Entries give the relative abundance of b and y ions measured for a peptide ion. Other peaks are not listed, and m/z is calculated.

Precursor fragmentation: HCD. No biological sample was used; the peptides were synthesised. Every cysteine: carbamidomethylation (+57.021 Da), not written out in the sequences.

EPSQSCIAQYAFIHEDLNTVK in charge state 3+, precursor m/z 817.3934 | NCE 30
BEGIN PEAKS
147.113|27 (y1)
227.103|3 (b2)
246.181|16 (y2)
347.229|9 (y3)
461.272|8 (y4)
478.246|28 (y8^2)
529.225|4 (b5)
534.788|8 (y9^2)
574.356|18 (y5)
608.322|13 (y10^2)
643.841|17 (y11^2)
689.383|12 (y6)
725.372|32 (y12^2)
789.402|14 (y13^2)
818.425|100 (y7)
824.920|72 (y14^2)
881.462|26 (y15^2)
955.484|83 (y8)
961.477|23 (y16^2)
1001.436|8 (b9)
1004.993|32 (y17^2)
1068.568|29 (y9)
1112.539|5 (y19^2)
1215.637|28 (y10)
1286.674|25 (y11)
1449.737|17 (y12)
END PEAKS

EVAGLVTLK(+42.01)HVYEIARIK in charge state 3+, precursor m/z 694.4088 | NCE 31
BEGIN PEAKS
147.113|7 (y1)
229.118|23 (b2)
300.155|5 (b3)
564.830|7 (y9^2)
600.419|7 (y5)
649.883|8 (y10^2)
706.425|10 (y11^2)
756.948|57 (y12^2)
806.483|97 (y13^2)
863.025|7 (y14^2)
891.535|51 (y15^2)
892.525|21 (y7)
927.054|100 (y16^2)
991.594|9 (y8)
1128.652|22 (y9)
END PEAKS

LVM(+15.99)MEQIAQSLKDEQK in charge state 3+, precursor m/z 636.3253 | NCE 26
BEGIN PEAKS
147.113|5 (y1)
213.160|24 (b2)
275.171|2 (y2)
360.195|15 (b3)
523.777|5 (y9^2)
644.349|11 (y11^2)
647.336|2 (y5)
708.870|16 (y12^2)
748.337|2 (b6)
774.390|40 (y13^2)
816.902|4 (b14^2)
847.452|5 (y7)
847.908|100 (y14^2)
897.442|11 (y15^2)
975.511|4 (y8)
1046.548|6 (y9)
END PEAKS

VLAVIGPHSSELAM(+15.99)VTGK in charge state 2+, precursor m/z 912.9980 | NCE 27
BEGIN PEAKS
147.113|3 (y1)
204.134|18 (y2)
213.160|27 (b2)
284.197|83 (b3)
305.182|36 (y3)
383.265|68 (b4)
404.250|15 (y4)
496.349|17 (b5)
551.286|10 (y5)
553.371|6 (b6)
622.323|10 (y6)
636.816|22 (y12^2)
665.327|45 (y13^2)
711.376|12 (b14^2)
721.869|64 (y14^2)
735.407|4 (y7)
771.403|36 (y15^2)
787.482|6 (b8)
806.922|40 (y16^2)
811.435|4 (b16^2)
863.464|10 (y17^2)
874.515|6 (b9)
951.482|10 (y9)
1038.514|16 (y10)
1090.589|6 (b11)
1203.673|12 (b12)
1272.625|57 (y12)
1274.710|19 (b13)
1329.647|100 (y13)
1421.746|19 (b14)
1442.731|44 (y14)
1520.814|14 (b15)
1541.799|5 (y15)
1621.862|6 (b16)
END PEAKS

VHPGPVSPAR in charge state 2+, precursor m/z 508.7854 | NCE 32
BEGIN PEAKS
237.135|50 (b2)
313.685|5 (y6^2)
390.722|13 (y8^2)
430.241|2 (y4)
459.251|4 (y9^2)
626.362|4 (y6)
683.383|7 (y7)
780.436|100 (y8)
END PEAKS

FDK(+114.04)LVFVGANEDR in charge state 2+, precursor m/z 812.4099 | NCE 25
BEGIN PEAKS
175.119|4 (y1)
290.146|3 (y2)
419.188|2 (y3)
505.241|25 (b3)
533.231|6 (y4)
604.269|6 (y5)
618.325|31 (b4)
661.290|68 (y6)
681.362|22 (y11^2)
717.393|42 (b5)
738.876|5 (y12^2)
760.358|34 (y7)
864.461|16 (b6)
907.427|100 (y8)
963.530|26 (b7)
1006.495|66 (y9)
1020.551|3 (b8)
1091.588|2 (b9)
1119.579|34 (y10)
1361.717|1 (y11)
END PEAKS